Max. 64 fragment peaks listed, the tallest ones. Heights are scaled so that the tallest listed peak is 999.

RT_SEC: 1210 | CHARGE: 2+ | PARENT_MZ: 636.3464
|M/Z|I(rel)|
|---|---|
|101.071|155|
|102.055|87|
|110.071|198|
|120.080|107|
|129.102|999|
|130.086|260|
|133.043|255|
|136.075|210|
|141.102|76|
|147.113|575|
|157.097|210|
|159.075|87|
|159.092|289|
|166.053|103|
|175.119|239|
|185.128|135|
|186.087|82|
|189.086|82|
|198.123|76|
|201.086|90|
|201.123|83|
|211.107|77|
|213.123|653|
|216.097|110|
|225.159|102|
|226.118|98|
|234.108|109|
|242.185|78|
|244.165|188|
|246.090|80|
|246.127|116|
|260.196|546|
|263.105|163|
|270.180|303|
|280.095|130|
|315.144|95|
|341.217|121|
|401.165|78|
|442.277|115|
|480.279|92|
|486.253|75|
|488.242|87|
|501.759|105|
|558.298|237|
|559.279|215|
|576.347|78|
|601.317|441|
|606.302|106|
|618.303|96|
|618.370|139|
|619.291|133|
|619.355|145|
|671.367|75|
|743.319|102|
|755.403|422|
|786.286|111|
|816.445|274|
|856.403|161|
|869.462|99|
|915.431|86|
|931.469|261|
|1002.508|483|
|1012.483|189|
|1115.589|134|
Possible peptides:
  GVIADSKPEDIK (0.99)
Formula: C55H94N14O20
Theoretical neutral mass: 1270.6769 Da
Precursor mass error: +1.1 ppm
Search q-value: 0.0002
Source protein: Uncharacterized protein LOC116306284 isoform X1 (LOC116306284, A0A6P8IXN3)
Position in protein: 257-268
Observed mass: 1270.678 Da
Ions assigned:
a2: 129.10
y1: 147.11
y2: 260.20
y9: 1002.51
y5: 601.32
b3: 270.18
y7: 816.45
y8: 931.47
y1-NH3: 130.09
y10 2+: 558.30
b2: 157.10
b10: 1012.48
internal-IA: 185.13
y10: 1115.59
b4: 341.22
y9 2+: 501.76
immonium E: 102.06
a3: 242.19
b7: 671.37
y4-H2O: 486.25
Another precursor seems to contribute: KGQHLLEGQC[Carbamidomethyl]PVAPSER [z=3] - y1 175.12, y4 488.24, y5 559.28, y7 755.40, y8 915.43

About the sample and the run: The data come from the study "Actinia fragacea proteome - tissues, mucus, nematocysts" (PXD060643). Sample origin: Actinia fragacea. Digest: trypsin. MS/MS acquired on Q Exactive HF.